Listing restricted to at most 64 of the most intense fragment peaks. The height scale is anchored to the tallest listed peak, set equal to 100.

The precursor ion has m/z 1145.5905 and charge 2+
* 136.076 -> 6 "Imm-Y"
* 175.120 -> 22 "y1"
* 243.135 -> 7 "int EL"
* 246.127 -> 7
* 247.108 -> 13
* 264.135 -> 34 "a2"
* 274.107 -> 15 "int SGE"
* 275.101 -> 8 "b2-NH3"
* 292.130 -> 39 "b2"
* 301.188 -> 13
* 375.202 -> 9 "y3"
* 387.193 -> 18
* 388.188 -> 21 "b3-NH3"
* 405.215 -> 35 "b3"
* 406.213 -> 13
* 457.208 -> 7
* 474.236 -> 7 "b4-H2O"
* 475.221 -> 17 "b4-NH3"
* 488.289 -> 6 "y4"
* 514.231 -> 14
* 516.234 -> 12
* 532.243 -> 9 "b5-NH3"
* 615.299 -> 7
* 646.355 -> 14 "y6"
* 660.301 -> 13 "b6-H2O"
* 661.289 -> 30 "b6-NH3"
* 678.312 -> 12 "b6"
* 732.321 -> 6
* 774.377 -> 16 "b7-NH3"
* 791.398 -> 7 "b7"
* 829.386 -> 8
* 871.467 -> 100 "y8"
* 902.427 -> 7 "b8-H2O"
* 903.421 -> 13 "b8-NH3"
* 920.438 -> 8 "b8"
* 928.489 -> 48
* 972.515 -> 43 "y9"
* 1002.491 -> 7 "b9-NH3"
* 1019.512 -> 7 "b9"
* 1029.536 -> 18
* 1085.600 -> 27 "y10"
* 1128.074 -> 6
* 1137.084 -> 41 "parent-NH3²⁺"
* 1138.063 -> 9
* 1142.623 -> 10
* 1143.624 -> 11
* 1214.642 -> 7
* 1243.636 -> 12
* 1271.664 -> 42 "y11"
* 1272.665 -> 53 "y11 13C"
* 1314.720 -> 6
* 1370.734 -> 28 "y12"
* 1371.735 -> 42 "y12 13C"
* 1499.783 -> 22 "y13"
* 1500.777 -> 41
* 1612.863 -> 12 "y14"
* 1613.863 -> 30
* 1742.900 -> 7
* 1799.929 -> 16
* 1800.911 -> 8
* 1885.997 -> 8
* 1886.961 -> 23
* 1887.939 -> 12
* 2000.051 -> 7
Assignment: QYLSGELEVE(cam)LTPQGTLAER
Est. probability: 0.70

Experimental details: The sample was sourced from Homo sapiens. Flag immunoprecipitation from Huh7 cells, Flag peptide elution, SDS-PAGE with Coomassie staining, band excision, TCEP reduction, iodoacetamide alkylation, in-gel trypsin digestion; LC-MS/MS on Q Exactive HF-X. The sample: strain: Huh7; material: cells; extract: Flag immunoprecipitate, in-gel trypsin digest. Protein cleavage by trypsin. Mass spectrometer Q Exactive HF-X, fragmentation HCD.